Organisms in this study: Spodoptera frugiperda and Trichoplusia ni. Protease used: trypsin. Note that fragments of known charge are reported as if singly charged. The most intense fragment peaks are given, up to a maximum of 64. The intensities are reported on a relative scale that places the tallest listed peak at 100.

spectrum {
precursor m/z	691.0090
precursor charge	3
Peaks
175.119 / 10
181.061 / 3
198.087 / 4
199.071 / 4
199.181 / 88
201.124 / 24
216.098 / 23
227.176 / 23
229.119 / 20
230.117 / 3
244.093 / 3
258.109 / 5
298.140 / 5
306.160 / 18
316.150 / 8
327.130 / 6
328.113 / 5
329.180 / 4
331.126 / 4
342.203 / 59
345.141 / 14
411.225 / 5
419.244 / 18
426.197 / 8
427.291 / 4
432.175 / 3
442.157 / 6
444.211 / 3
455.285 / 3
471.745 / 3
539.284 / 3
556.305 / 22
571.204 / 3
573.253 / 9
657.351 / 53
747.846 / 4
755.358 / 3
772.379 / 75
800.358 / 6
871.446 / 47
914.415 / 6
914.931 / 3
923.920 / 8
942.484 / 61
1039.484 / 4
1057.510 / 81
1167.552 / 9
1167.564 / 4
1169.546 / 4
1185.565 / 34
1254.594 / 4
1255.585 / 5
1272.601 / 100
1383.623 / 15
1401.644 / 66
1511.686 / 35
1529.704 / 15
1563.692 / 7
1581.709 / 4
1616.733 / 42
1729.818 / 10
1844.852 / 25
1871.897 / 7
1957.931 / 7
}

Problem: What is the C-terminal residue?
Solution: Arginine (R)

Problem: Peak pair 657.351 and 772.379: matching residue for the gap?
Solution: Measured gap 115.028 versus residue mass 115.027: a match to aspartate (D).

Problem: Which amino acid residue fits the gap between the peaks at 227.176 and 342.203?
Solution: Observed difference: 115.027. Matching residue: aspartate (D). Residue mass: 115.027.

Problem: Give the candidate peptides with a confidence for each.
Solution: IIDLSQESQDAVDTHIMR - 99%

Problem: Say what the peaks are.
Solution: y1 at 175.119, int(SQ-H2O) at 198.087, a2 at 199.181, int(LS) at 201.124, int(SQ) at 216.098, b2 at 227.176, int(ID) at 229.119, int(QD) at 244.093, int(QE) at 258.109, int(DLS-H2O) at 298.140, y2 at 306.160, int(DLS) at 316.150, int(SQE-H2O) at 327.130, y5²⁺ at 329.180, int(SQD) at 331.126, b3 at 342.203, int(SQE) at 345.141, y3 at 419.244, a4 at 427.291, int(SQES) at 432.175, int(DLSQ) at 444.211, b4 at 455.285, y8²⁺ at 471.745, y4 at 556.305, y5 at 657.351, y6-NH3 at 755.358, y6 at 772.379, y14-NH3²⁺ at 800.358, y7 at 871.446, y16-NH3²⁺ at 914.415, y8 at 942.484, y9 at 1057.510, y10-H2O at 1167.552, y10 at 1185.565, y11-H2O at 1254.594, y11-NH3 at 1255.585, y11 at 1272.601, y12-H2O at 1383.623, y12 at 1401.644, y13-H2O at 1511.686, y13 at 1529.704, y14 at 1616.733, y15 at 1729.818, y16 at 1844.852, y17 at 1957.931